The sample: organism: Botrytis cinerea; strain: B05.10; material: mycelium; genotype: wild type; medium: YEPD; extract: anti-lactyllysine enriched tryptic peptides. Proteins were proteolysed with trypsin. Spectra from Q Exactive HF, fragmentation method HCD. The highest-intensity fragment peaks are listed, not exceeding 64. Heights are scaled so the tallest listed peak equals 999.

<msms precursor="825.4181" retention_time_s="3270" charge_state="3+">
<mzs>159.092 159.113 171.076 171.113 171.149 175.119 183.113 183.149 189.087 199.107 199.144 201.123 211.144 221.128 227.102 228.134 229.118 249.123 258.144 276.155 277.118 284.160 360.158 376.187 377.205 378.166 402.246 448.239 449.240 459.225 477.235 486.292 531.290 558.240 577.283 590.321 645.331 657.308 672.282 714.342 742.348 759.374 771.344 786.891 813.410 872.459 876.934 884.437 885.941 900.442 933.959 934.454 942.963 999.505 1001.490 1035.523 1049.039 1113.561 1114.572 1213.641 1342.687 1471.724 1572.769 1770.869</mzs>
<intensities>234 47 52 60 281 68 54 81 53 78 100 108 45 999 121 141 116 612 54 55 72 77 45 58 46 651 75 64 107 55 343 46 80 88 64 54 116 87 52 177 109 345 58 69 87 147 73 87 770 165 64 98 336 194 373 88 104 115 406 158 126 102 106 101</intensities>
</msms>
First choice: TFEVINPTTEEVITSVHEATEK
Confidence: 99%
Modifications: none; Calculated mass: 2473.2224 Da; Matched intensity: 77%
Fragment annotation: 171.076: int(TS-H2O), 171.113: int(PT-CO), 189.087: int(TS), 199.107: int(PT), 201.123: int(EV-CO), 221.128: a(2), 228.134: int(IN), 229.118: int(EV), 249.123: b(2), 258.144: y(2)-H2O, 276.155: y(2), 277.118: int(FE), 360.158: b(3)-H2O, 376.187: int(FEV), 377.205: y(3), 378.166: b(3), 448.239: y(4), 449.240: a(4), 459.225: b(4)-H2O, 477.235: b(4), 558.240: int(PTTEE), 577.283: y(5), 590.321: b(5), 657.308: int(PTTEEV), 714.342: y(6), 786.891: y(14)^2+, 813.410: y(7), 876.934: y(16)-H2O^2+, 885.941: y(16)^2+, 900.442: y(8), 933.959: y(17)-H2O^2+, 934.454: y(17)-NH3^2+, 942.963: y(17)^2+, 999.505: y(18)^2+, 1001.490: y(9), 1049.039: y(19)^2+, 1113.561: y(20)^2+, 1114.572: y(10), 1213.641: y(11), 1342.687: y(12), 1471.724: y(13), 1572.769: y(14), 1770.869: y(16)